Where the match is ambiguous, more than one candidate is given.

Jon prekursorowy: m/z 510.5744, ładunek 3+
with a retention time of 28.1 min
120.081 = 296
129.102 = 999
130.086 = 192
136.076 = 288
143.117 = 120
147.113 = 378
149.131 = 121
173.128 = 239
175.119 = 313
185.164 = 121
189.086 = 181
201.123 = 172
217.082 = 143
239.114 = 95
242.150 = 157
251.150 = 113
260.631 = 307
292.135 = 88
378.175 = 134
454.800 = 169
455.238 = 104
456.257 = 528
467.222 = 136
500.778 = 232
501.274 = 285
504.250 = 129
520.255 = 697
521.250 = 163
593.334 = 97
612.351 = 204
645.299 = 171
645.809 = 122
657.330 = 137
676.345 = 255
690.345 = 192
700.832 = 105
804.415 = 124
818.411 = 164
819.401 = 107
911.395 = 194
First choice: SEGKSM[Oxidation]FAGVPTM[Oxidation]R
How sure: 0.90
Elemental formula: C63H104N18O22S2; Error: -0.0 ppm; Intensity explained: 35%; Cleavages seen: 6 of 13; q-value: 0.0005; Species: Homo sapiens; Measured neutral mass: 1528.701 Da
Peaks accounted for:
120.081 imm. F
175.119 y1
189.086 a2
217.082 b2
260.631 y4++
456.257 y4-CH4SO
520.255 y4
521.250 y9++
676.345 y6
911.395 b9

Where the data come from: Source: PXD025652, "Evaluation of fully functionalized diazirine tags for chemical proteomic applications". The sample material stems from Homo sapiens. Digested with trypsin. Peptides were fragmented with HCD and the spectra were recorded on Orbitrap Fusion Lumos.